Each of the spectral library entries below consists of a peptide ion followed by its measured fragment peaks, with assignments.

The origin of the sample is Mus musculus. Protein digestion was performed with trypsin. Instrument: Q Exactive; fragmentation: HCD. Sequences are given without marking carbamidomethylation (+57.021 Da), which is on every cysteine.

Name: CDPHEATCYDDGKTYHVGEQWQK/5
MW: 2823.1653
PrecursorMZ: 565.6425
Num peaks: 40
130.065 6
130.086 5 y1-NH3+
133.043 11 a1+
136.076 28 imm. Y
147.113 7 y1+
155.082 5
157.061 5
159.092 11 imm. W
185.056 8
189.102 6
199.181 5
201.123 7
207.125 5
230.060 12
234.124 100
258.145 4 y2-NH3+
262.119 15
276.065 16 b2+
320.113 5 b5++
434.730 58
451.254 18
461.252 5 y3+
463.241 29
487.582 6 y12+++
528.316 7
614.022 5
638.297 8
638.530 4
730.872 5 y12++
771.403 15
775.374 28 y6+
788.382 5 y13++
845.894 6 y14++
846.392 8 y14++ isotope
868.454 90
874.441 9 y7+
901.505 9
902.491 7
903.479 10
927.430 6 y15++
Probability: 99%